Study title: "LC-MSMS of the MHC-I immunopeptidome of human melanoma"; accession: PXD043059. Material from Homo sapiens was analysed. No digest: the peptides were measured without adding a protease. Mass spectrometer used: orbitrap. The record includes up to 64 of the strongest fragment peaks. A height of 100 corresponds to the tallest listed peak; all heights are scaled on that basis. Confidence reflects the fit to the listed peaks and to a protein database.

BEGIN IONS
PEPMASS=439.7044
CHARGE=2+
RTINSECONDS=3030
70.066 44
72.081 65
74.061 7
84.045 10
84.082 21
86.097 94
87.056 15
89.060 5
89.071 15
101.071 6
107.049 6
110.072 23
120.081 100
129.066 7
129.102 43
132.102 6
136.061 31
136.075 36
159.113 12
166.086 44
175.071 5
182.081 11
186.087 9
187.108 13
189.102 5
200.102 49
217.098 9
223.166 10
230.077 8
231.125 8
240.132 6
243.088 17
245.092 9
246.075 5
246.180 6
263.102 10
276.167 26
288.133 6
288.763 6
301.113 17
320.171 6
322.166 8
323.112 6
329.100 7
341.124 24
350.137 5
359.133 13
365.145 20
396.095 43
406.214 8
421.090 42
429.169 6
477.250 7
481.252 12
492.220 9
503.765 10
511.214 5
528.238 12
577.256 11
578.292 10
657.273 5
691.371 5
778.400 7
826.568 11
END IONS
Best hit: AQVDGGANF
Confidence in the match: fairly confident, 90%
Formula: C37H55N11O14
Calculated monoisotopic mass: 877.3930 Da
Error: +1.4 ppm
Share of listed intensity explained: 31%
Cleavages seen: 3 of 8
Source protein: Oxygen-dependent coproporphyrinogen-III oxidase, mitochondrial (CPOX, P36551)
Organism: Homo sapiens
Precursor neutral mass: 877.394 Da
Interpreted peaks: 72.081 = imm(V) | 84.045 = imm(Q-NH3) | 87.056 = imm(N) | 101.071 = imm(Q) | 120.081 = imm(F) | 166.086 = y1 | 186.087 = internal GGA | 200.102 = b2 | 230.077 = internal DGG | 263.102 = y2-NH3 | 301.113 = internal DGGA | 511.214 = b6-NH3 | 528.238 = b6